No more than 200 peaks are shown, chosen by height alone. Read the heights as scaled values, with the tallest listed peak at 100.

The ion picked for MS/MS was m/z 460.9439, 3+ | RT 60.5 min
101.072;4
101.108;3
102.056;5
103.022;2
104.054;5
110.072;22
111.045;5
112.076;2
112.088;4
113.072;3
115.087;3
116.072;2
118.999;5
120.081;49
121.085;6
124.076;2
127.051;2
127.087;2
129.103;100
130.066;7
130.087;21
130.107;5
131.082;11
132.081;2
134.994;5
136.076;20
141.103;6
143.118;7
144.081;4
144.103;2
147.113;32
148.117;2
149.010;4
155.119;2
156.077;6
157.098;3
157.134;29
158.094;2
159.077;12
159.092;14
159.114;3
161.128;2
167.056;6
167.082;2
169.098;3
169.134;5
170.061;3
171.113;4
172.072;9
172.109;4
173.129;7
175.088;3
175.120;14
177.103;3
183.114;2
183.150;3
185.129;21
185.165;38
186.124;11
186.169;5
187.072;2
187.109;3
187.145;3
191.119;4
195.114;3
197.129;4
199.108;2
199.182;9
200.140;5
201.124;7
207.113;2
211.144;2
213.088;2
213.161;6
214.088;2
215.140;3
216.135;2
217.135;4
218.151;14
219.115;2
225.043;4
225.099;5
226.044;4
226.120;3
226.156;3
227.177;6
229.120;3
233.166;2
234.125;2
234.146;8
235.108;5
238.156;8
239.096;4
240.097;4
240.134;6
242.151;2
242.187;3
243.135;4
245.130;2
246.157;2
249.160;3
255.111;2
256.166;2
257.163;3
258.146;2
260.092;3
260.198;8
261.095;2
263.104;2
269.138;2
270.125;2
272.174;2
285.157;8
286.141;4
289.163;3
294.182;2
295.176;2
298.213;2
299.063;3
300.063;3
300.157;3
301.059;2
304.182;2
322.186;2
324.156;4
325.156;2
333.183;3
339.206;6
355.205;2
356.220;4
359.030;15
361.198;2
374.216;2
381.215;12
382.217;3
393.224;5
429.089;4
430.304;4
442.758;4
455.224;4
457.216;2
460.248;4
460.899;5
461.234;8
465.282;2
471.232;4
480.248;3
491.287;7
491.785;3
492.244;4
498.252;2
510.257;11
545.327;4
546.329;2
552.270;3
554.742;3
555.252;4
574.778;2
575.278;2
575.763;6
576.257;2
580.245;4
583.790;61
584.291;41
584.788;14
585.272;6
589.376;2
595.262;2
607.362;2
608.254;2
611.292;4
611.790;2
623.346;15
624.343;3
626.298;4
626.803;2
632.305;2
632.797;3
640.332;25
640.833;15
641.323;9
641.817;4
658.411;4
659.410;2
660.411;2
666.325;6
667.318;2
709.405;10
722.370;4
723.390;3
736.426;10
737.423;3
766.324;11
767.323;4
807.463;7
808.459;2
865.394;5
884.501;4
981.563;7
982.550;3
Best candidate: TGLKPPELDAVIK
Posterior probability: 90%
Precursor mass error: +5.4 ppm
Matched intensity: 19%
Bonds covered: 8 of 12
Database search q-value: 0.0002
Organism: Kuenenia stuttgartiensis
Measured neutral mass: 1379.810 Da
Stretches of unproven order: T1-G2, L3-K4, P6-E7, A10-V11
Marked peaks: y1-H2O = 129.103, y1 = 147.113, y1-NH3 = 130.087, b2 = 159.077, a2 = 131.082, y2 = 260.198, y9++ = 491.287, y9 = 981.563, y1-H2O isotope = 130.107, Imm-E = 102.056, y8 = 884.501, y6 = 658.411, y4 = 430.304, y8++ = 442.758, y5 = 545.327, b5++ = 249.160, y2-H2O = 242.187, y9++ isotope = 491.785, Imm-K = 101.108, y6 isotope = 659.410, y1 isotope = 148.117, y6 2nd isotope = 660.411, y5 isotope = 546.329

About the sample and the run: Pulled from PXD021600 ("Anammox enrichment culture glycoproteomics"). Species in the dataset: Candidatus Kuenenia stuttgartensis and Candidatus Brocadia sapporoensis. The study characterises the surface-layer protein glycosylation of anammox bacteria, mainly Ca. Kuenenia stuttgartiensis, using a new untargeted glycoproteomics approach that bins glycan masses from high-resolution shotgun proteomics data. Enrichment culture biomass and a gel-isolated putative surface-layer protein of Ca. Brocadia sapporoensis were analysed. Experimental condition: material: enrichment culture biomass. Proteolytic enzyme: trypsin. Spectra from Q Exactive, fragmentation method HCD.